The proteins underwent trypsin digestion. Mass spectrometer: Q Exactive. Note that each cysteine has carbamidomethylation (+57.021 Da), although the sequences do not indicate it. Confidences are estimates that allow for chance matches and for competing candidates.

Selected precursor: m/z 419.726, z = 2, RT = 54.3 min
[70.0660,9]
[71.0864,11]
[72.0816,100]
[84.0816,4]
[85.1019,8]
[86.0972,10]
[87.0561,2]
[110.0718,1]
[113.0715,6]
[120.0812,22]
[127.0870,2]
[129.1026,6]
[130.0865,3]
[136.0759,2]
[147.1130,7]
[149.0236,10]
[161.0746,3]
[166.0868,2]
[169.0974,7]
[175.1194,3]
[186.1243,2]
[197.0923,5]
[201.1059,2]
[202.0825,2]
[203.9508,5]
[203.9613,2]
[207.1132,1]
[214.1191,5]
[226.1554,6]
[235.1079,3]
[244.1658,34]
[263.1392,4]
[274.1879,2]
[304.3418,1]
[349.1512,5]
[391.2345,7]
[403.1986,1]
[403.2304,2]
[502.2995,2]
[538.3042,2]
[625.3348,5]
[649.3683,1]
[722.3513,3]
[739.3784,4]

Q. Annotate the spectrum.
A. {"y1": 147.1130, "y2": 244.1658, "y3": 391.2345, "y4": 538.3042, "y5": 625.3348, "y6": 739.3784, "b2": 214.1191, "y1-H2O": 129.1026, "y1-NH3": 130.0865, "y2-H2O": 226.1554, "y6-NH3": 722.3513, "b2-NH3": 197.0923, "a2": 186.1243, "internal NS": 202.0825, "internal SF-CO": 207.1132, "internal SF": 235.1079, "internal NSF": 349.1512, "Imm-P": 70.0660, "Imm-V": 72.0816, "Imm-K-NH3": 84.0816, "Imm-N": 87.0561, "Imm-F": 120.0812}

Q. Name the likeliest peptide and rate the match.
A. VNSFFPK (prob. 99%)

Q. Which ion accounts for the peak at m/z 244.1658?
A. That peak, m/z 244.1658, is y2: the last 2 residues (PK), charge 1+.